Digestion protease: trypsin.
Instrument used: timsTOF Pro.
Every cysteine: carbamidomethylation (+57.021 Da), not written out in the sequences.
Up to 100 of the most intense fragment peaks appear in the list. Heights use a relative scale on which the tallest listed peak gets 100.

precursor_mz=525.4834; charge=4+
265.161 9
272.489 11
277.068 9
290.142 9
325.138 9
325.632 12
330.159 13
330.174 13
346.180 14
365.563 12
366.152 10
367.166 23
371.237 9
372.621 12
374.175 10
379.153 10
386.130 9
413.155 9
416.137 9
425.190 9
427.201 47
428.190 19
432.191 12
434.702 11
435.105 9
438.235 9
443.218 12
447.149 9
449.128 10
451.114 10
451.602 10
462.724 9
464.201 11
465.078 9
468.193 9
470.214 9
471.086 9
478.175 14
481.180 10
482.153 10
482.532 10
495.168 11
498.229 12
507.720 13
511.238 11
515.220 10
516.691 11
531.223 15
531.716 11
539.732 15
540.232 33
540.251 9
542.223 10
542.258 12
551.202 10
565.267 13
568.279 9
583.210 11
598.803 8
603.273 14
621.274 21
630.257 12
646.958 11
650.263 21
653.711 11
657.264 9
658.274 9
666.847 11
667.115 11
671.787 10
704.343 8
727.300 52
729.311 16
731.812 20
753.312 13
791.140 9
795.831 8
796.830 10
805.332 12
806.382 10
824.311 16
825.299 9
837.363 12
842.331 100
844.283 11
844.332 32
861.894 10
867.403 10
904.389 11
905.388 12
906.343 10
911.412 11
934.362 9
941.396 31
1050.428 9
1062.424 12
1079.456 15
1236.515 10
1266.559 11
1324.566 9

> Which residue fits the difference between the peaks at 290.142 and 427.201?
The step is 137.059; histidine (H) has residue mass 137.059 and matches it.

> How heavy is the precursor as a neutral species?
M = (m/z − 1.00728) × 4 = 2097.904 Da.

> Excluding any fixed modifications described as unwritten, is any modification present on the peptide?
Negative.

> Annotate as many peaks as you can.
- y2, 290.14
- y3, 427.20
- y4, 542.22
- y6, 727.30
- y7, 842.33
- y8, 941.40
- y9²⁺, 539.73
- y10²⁺, 621.27
- y11²⁺, 671.79
- y15²⁺, 904.39
- y15³⁺, 603.27
- b4, 379.15
- b9²⁺, 511.24
- b16²⁺, 905.39
- y7-H2O, 824.31
- y7-NH3, 825.30
- y7-NH3²⁺, 413.16
- y9-NH3²⁺, 531.22
- y11-H2O, 1324.57
- y12-NH3²⁺, 731.81
- y13-NH3²⁺, 795.83
- int(QHT), 367.17
- int(DAND), 416.14
- int(YHVD), 515.22

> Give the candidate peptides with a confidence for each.
- GSFSIQHTYHVDANDHDR | near certain

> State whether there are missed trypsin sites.
Count: 0.

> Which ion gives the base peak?
Ion y7 is the peak at m/z 842.331: the last 7 residues (DANDHDR), charge 1+.

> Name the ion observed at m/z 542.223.
The identity of the m/z 542.223 peak is y4: the last 4 residues (DHDR), charge 1+.